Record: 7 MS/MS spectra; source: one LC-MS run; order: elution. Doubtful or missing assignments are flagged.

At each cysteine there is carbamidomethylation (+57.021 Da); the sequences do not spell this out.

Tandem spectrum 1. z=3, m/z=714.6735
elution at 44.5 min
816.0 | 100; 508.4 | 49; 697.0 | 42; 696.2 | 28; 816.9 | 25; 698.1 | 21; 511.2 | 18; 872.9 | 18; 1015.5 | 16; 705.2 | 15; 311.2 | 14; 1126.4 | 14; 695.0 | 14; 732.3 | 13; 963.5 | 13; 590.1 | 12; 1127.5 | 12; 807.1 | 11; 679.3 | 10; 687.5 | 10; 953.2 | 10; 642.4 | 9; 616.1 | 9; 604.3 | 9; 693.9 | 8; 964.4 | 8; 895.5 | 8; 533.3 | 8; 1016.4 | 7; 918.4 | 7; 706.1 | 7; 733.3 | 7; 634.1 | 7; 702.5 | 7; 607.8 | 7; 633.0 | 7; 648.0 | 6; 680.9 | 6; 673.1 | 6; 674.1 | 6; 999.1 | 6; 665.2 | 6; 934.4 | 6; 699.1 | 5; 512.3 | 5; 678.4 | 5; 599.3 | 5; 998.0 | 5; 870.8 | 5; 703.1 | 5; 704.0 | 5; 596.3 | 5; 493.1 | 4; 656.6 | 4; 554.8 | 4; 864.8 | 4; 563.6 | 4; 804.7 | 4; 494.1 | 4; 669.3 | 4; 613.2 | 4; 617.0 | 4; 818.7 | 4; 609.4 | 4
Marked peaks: 533.3 y4, 604.3 y5, 732.3 y6, 918.4 y8, 1015.5 y9, 508.4 y9++, 816.0 y14++, 872.9 y15++, 511.2 b5, 963.5 b9, 1126.4 b10, 807.1 y14-H2O++, 590.1 y10++ or b6-H2O, 705.2 b13++ or b7, 512.3 b5 13C, 733.3 y6 13C, 964.4 b9 13C, 1016.4 y9 13C, 1127.5 b10 13C
Assignment: EAPVNPPEEYPSVQAEQEK selected as M+1, very high, 99%
Formula: C93H141N23O35; Calculated monoisotopic mass: 2139.9960 Da; Neutral mass: 2140.999 Da (M+1 peak); Stretches of unproven order: E1-V4, P6-E9, S12-V13, E16-K19

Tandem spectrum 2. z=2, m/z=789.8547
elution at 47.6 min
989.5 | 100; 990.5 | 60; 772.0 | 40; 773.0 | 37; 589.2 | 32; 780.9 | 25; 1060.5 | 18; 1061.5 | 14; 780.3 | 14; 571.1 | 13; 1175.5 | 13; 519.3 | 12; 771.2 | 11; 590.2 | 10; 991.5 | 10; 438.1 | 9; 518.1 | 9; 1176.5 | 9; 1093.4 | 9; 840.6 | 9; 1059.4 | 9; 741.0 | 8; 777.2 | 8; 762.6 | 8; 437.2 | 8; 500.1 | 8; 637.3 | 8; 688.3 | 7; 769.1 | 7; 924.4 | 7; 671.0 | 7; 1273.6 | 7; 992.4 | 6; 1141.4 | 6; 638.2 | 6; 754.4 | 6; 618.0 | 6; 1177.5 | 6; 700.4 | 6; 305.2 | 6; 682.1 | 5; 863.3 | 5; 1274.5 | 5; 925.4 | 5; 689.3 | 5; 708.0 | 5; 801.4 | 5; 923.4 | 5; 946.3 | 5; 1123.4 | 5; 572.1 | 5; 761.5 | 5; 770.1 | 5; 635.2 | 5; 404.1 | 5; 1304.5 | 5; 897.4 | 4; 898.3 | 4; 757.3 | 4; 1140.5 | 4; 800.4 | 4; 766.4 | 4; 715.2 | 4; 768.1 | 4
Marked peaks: 305.2 y3, 404.1 y4, 519.3 y5, 761.5 y7, 989.5 y9, 1060.5 y10, 1175.5 y11, 1304.5 y12, 688.3 y13++, 518.1 b5, 589.2 b6, 946.3 b9, 1059.4 b10, 1273.6 b12, 500.1 b5-H2O, 571.1 b6-H2O, 780.3 precursor-H2O++, 572.1 b6-H2O 13C, 590.2 b6 13C, 990.5 y9 13C, 1061.5 y10 13C, 1176.5 y11 13C, 1274.5 b12 13C
Assignment: SDAEDAPMEIDVSAK selected as M+1, very high, 99%
Formula: C64H104N16O28S; Calculated monoisotopic mass: 1576.6927 Da; Neutral mass: 1577.695 Da (M+1 peak); Stretches of unproven order: S1-D2, P7-M8, S13-K15

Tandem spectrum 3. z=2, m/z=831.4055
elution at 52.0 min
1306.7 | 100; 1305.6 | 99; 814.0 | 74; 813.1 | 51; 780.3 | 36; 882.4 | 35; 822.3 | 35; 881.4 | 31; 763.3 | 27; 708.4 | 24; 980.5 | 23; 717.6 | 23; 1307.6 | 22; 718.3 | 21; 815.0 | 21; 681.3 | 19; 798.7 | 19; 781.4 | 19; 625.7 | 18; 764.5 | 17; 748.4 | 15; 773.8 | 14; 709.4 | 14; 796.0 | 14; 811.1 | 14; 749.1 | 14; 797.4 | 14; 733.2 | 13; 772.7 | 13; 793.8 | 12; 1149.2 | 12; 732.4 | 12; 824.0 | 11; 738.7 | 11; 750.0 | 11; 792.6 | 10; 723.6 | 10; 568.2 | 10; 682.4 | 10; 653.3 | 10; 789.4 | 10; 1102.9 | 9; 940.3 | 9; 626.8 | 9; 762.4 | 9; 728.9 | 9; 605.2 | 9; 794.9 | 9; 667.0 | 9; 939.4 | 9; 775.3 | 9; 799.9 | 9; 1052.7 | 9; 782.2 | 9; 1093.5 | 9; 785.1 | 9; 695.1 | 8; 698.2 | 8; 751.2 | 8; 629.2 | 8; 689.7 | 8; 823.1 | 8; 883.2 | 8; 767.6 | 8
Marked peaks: 881.4 y7, 980.5 y8, 1093.5 y9, 1305.6 y11, 568.2 b6, 681.3 b7, 780.3 b8, 762.4 b8-H2O, 763.3 b8-NH3, 822.3 precursor-H2O++, 682.4 b7 13C, 781.4 b8 13C, 1306.7 y11 13C
Assignment: AGVQPDIVSCNEMLK selected as M+1, very high, 99%
Formula: C69H117N19O24S2; Calculated monoisotopic mass: 1659.7960 Da; Neutral mass: 1660.796 Da (M+1 peak); Stretches of unproven order: A1-Q4, P5-D6, S9-K15

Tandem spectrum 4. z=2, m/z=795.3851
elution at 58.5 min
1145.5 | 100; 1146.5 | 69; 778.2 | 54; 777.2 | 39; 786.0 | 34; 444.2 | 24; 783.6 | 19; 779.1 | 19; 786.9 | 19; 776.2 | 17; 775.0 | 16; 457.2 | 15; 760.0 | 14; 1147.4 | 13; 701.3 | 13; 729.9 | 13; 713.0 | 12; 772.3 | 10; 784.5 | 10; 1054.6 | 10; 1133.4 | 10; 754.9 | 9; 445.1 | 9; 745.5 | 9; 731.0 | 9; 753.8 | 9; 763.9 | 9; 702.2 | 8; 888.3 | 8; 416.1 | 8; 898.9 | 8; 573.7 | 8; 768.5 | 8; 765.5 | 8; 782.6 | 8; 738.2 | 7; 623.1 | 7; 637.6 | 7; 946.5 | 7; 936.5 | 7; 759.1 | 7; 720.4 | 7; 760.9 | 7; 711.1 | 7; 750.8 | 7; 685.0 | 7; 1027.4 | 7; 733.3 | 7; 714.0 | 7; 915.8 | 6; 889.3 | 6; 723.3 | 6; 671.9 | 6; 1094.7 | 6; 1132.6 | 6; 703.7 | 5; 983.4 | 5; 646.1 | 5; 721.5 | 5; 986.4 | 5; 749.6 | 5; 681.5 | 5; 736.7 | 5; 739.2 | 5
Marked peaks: 457.2 y4, 701.3 y6, 1145.5 y10, 444.2 b5, 888.3 b9, 416.1 a5, 786.0 precursor-H2O++, 445.1 b5 13C, 889.3 b9 13C, 1146.5 y10 13C
Assignment: AAAMVPDMTPFPANR selected as M+1, low, 60%
Neutral mass: 1588.756 Da (M+1 peak)

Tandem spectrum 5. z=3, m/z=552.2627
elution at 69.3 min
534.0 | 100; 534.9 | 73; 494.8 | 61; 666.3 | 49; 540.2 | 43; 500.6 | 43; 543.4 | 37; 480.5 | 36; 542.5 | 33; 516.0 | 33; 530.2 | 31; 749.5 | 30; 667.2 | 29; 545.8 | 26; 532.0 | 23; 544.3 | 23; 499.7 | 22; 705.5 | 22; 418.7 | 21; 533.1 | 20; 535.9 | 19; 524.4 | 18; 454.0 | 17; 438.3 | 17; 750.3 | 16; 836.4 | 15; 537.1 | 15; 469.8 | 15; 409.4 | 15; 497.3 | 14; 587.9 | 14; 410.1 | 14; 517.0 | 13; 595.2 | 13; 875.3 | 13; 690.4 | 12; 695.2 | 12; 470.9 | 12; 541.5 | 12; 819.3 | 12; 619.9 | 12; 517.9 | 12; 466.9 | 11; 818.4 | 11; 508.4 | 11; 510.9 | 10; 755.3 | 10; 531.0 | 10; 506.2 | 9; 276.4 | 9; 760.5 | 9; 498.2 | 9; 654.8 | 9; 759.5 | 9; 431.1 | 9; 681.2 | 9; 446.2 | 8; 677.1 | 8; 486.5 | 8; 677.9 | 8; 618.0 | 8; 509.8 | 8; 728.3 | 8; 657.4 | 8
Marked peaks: 480.5 y3, 666.3 y5, 705.5 b6, 818.4 b7, 438.3 b8++, 494.8 b9++, 530.2 b10++, 587.9 b11++, 681.2 b12++, 543.4 b4-H2O, 410.1 b7++ or y7-H2O++
Assignment: YHMESGLGLADWFK selected as M+1, very high, 99%
Formula: C77H108N18O21S; Calculated monoisotopic mass: 1652.7657 Da; Neutral mass: 1653.766 Da (M+1 peak); Stretches of unproven order: Y1-G6, F13-K14

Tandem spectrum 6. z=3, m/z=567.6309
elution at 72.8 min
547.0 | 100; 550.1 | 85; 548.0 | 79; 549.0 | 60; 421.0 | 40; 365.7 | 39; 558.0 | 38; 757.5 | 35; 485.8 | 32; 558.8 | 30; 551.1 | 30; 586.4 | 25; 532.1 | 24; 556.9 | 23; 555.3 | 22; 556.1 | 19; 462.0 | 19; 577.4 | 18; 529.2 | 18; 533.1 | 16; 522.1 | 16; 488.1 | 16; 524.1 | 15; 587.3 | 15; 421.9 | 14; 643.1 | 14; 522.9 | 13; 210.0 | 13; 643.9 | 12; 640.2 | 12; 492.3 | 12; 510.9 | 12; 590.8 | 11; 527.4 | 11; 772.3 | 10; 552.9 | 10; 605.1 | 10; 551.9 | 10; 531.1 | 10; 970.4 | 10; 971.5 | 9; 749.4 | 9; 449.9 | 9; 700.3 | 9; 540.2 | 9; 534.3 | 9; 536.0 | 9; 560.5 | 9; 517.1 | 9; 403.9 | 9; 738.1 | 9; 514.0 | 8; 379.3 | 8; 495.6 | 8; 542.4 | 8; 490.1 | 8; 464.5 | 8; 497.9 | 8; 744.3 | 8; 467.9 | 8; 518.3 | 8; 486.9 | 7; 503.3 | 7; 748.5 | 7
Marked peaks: 379.3 y3, 492.3 y4, 586.4 y10++, 643.1 y11++, 700.3 y12++, 757.5 y13++, 529.2 b5, 744.3 b7, 497.9 b9++, 748.5 y13-H2O++, 640.2 b6-NH3
Assignment: ADDNLQSLHTLLFGR selected as M+1, very high, 99%
Formula: C74H118N22O24; Calculated monoisotopic mass: 1698.8689 Da; Neutral mass: 1699.871 Da (M+1 peak); Stretches of unproven order: A1-D2, Q6-S7, L8-H9, T10-L11, F13-R15

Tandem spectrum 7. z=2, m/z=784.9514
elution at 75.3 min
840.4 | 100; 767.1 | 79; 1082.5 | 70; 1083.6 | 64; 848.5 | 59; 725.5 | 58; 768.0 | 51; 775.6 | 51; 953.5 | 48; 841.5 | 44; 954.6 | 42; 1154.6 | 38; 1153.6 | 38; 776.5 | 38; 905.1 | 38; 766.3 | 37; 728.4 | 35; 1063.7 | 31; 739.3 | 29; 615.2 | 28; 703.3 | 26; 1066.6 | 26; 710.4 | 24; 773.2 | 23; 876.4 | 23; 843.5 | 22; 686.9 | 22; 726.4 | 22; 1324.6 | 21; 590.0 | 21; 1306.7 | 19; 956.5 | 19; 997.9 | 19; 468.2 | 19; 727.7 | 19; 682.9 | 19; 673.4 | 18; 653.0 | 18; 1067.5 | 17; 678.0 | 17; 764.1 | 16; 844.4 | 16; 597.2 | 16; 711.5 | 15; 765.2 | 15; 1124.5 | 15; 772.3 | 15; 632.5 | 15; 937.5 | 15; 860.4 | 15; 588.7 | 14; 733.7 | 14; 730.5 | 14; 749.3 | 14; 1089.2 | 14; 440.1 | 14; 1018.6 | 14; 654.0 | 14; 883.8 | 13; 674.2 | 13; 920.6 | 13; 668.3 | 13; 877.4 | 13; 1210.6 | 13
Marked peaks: 725.5 y7, 840.4 y8, 953.5 y9, 1082.5 y10, 1153.6 y11, 615.2 b6, 728.4 b7, 843.5 b8, 1124.5 b11, 1324.6 b13, 597.2 b6-H2O, 710.4 b7-H2O, 1306.7 b13-H2O, 775.6 precursor-H2O++, 726.4 y7 13C, 841.5 y8 13C
Assignment: LTSLAEIDPLASLPK selected as M+1, very high, 99%
Formula: C71H122N16O23; Calculated monoisotopic mass: 1566.8869 Da; Neutral mass: 1567.888 Da (M+1 peak); Stretches of unproven order: L1-L4, P9-A11, S12-L13, P14-K15

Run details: Protease used: trypsin. Frag. method: CID. Fragment m/z values are accurate only to about 0.5.